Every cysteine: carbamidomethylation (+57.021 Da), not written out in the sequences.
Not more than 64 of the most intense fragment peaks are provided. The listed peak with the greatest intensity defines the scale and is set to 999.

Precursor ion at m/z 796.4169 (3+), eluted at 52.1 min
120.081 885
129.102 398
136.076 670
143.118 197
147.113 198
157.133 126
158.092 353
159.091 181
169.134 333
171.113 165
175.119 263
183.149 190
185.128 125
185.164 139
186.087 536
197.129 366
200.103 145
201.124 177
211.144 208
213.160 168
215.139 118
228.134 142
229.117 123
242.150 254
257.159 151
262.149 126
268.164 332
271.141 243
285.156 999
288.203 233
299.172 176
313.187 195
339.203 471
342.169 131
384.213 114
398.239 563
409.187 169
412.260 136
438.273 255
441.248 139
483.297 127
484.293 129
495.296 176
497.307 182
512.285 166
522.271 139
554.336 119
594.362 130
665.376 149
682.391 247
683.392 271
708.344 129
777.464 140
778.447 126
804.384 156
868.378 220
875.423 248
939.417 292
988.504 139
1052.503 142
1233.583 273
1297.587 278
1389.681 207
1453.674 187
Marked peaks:
175.12 y1
262.15 y2
409.19 y3
522.27 y4
708.34 y5
868.38 y6
939.42 y7
1052.50 y8
1297.59 y11
1453.67 y13
186.09 b2
285.16 b3
398.24 b4
497.31 b5
594.36 b6
804.38 y6-CH4SO
875.42 y7-CH4SO
988.50 y8-CH4SO
1233.58 y11-CH4SO
1389.68 y13-CH4SO
158.09 a2
257.16 a3
228.13 internal AVG
242.15 internal VAA
268.16 internal PVA
271.14 internal GVGG
299.17 internal AAVG
313.19 internal VGVG
339.20 internal PVAA
438.27 internal PVAAV
495.30 internal PVAAVG
159.09 W immonium
Proposed peptide: NAVLVPVAAVGVGGMLACWLM[+15.9949]SR
Chance of being right: 99%
Formula: C105H175N29O28S3
Mass error: -1.5 ppm
Backbone bonds with an ion: 15 of 22
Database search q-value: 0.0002
Source protein: Epoxide hydrolase 1 (EPHX1L, E1C7F4)
Location: 26-48

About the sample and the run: Derived from Gallus gallus. Experimental condition: material: enrichment culture cell pellet from caecal digesta; treatment: 13C-labelled myo-inositol, 1 mM; dose: 1 mM; time: 8 hour incubation; medium: anaerobic minimal medium, 39 °C. Protease for the digest: trypsin. Mass spectrometer: Q Exactive HF. Fragmentation method: HCD.